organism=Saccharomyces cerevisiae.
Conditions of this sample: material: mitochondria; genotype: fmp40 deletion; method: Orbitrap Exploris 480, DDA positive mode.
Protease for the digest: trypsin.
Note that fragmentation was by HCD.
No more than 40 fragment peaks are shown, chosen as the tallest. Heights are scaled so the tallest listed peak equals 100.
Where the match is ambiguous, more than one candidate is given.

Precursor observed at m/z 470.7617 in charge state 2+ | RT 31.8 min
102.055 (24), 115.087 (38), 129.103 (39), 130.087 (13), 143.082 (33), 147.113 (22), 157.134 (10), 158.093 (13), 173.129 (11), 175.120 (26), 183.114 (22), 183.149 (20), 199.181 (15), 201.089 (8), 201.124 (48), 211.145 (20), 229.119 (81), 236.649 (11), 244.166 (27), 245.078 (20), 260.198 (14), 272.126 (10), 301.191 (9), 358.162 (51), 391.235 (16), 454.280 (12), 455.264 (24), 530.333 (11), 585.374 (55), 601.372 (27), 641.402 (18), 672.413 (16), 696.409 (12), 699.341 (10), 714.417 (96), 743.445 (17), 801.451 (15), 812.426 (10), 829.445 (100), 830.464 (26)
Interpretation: KLFFEEK
Posterior probability: 90%
Modified residues: none | Elemental formula: C46H69N9O12 | Calculated monoisotopic mass: 939.5066 Da | Backbone bonds with an ion: 3 of 6 | From protein: Large ribosomal subunit protein mL59 (MRPL25, P23369) | Protein positions: 87-93 | Residues whose order the peaks leave open: F3-E6
Marked peaks: 129.103: y1-H2O, 102.055: Imm-E, 147.113: y1, 130.087: y1-NH3, 812.426: y6, 699.341: y5